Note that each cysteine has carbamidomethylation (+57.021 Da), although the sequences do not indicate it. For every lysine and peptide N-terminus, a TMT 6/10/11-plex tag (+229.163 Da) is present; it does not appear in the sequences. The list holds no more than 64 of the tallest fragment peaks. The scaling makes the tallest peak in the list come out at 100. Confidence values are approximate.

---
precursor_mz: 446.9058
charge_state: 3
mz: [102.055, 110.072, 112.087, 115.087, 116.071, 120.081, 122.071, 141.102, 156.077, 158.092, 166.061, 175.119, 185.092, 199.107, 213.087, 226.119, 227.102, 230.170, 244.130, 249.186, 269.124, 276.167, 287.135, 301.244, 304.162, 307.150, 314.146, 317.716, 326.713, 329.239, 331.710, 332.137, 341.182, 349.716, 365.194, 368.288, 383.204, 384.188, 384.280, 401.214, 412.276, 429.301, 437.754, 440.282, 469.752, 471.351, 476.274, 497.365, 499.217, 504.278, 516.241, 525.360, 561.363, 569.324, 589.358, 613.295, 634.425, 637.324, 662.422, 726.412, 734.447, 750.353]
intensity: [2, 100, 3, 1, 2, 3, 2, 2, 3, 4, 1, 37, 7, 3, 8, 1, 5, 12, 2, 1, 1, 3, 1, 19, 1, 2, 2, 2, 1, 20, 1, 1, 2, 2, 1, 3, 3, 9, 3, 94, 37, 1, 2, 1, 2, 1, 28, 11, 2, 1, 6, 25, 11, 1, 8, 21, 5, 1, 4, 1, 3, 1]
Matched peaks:
175.12  y1 +R
304.16  y2 +E
401.21  y3 +P
516.24  y4 +D
613.30  y5 +P
307.15  y5^2+
750.35  y6 +H
329.24  b1 +V
476.27  b2 +M(+15.99)
589.36  b3 +I
726.41  b4 +H
469.75  b6^2+ +PD
158.09  y1-17
287.14  y2-17
383.20  y3-18
384.19  y3-17
499.22  y4-17
412.28  b2-64
525.36  b3-64
662.42  b4-64
301.24  a1
561.36  a3
185.09  internal PD-28
199.11  internal PE-28
213.09  internal PD
227.10  internal PE
102.06  immonium E
110.07  immonium H
112.09  immonium R-17
230.17  cleaved tag
Likeliest peptide: VM(+15.99)IHPDPER
Certainty: very strong
Other contenders: -
Chemical formula: C55[13C]4H96N15[15N]O17S | Calculated monoisotopic mass: 1337.6965 Da | Precursor mass error: -0.7 ppm | Explained intensity: 87% | Cleavages seen: 8 of 8 | Protein: Wee1-like protein kinase (WEE1, P30291) | Precursor neutral mass: 1337.696 Da | Residues the ladder does not order: none

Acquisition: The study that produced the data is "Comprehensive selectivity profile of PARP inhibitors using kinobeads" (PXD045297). Taxonomy: Homo sapiens. Recorded for this sample: material: lysate mix of HEK293, K-562, HepG2 cells and placenta; method: kinobeads pull-down, TMT labelled. Enzyme used for proteolysis: trypsin.